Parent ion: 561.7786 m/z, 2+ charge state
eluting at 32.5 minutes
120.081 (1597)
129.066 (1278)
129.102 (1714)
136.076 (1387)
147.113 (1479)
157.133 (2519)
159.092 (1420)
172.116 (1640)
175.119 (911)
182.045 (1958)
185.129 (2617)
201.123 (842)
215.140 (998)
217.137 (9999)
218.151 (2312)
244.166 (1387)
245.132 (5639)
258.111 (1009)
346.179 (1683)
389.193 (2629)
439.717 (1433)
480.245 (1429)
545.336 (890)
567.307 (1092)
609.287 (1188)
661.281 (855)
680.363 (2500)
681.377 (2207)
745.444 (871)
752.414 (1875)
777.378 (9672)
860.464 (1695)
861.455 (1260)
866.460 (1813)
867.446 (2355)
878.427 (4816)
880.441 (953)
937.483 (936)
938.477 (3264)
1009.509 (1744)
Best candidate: MLTPAEFDAK
Probability correct: 99%
Chemical formula: C50H79N11O16S; Calculated monoisotopic mass: 1121.5427 Da; Share of listed intensity explained: 54%; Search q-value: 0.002; Neutral mass: 1121.543 Da; Termini: one end was not made by the enzyme; Order not fixed by the main ion series: M1-L2, P4-A5, F7-D8
Matched peaks:
m/z 147.113: y1
m/z 218.151: y2
m/z 480.245: y4
m/z 609.287: y5
m/z 777.378: y7
m/z 389.193: y7++
m/z 878.427: y8
m/z 439.717: y8++
m/z 245.132: b2
m/z 346.179: b3
m/z 129.102: y1-H2O
m/z 201.123: y2-NH3
m/z 217.137: a2
m/z 215.140: int. LT
m/z 120.081: immonium F

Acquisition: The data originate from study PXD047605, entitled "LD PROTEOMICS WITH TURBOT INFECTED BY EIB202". Material from Scophthalmus maximus was analysed. The protein sample was treated with trypsin for digestion. The instrument in this experiment was Q Exactive HF; ions were fragmented by HCD.